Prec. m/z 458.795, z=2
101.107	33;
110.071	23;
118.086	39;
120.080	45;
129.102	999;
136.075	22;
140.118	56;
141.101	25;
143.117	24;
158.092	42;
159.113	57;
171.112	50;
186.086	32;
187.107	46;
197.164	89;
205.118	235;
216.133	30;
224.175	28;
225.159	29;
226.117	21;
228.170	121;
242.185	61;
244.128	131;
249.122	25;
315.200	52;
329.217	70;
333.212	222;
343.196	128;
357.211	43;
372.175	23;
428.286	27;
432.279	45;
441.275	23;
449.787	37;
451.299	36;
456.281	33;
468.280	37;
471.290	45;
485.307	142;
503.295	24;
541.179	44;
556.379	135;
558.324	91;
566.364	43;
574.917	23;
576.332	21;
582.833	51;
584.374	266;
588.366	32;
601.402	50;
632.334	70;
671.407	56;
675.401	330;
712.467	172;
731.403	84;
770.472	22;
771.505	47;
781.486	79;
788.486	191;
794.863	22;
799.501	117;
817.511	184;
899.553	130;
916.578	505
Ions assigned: 916.578 (prec), 675.401 (y(7)), 584.374 (b(6)), 205.118 (y(2)), 333.212 (y(3)), 788.486 (y(8)), 712.467 (b(7)), 485.307 (b(5)), 556.379 (a(6)), 244.128 (int(SGV)), 343.196 (int(SGVV)), 799.501 (b(8)), 781.486 (b(8)-H2O), 329.217 (b(3)), 242.185 (b(2)), 315.200 (y(3)-H2O), 771.505 (a(8)), 187.107 (y(2)-H2O), 432.279 (y(4)), 566.364 (b(6)-H2O), 357.211 (int(LSGV)), 118.086 (y(1)), 449.787 (prec-H2O++), 468.280 (b(5)-NH3), 101.107 (a(1)), 588.366 (y(6)), 225.159 (b(2)-NH3), 224.175 (b(2)-H2O), 770.472 (y(8)-H2O), 226.117 (int(SGV-H2O))
Best candidate: KLSGVVKSV
ID confidence: firm
Mods: none
Elemental formula: C41H77N11O12
Monoisotopic mass: 915.5753 Da
Neutral mass: 915.575 Da
Residues the ladder does not order: G4-V5

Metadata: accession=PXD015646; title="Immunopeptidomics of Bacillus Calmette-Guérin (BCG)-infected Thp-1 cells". The sample: organism: Homo sapiens infected with Mycobacterium bovis BCG; strain: THP-1; material: macrophage-like cells (PMA-differentiated); treatment: infection with BCG-GFP; extract: HLA class I-bound peptides (W6/32 immunoprecipitation); fraction: pooled odd HPLC fractions. Was there a digestion step? No, the peptides were measured without protease treatment. Tandem mass spectra were obtained on Orbitrap Fusion Lumos.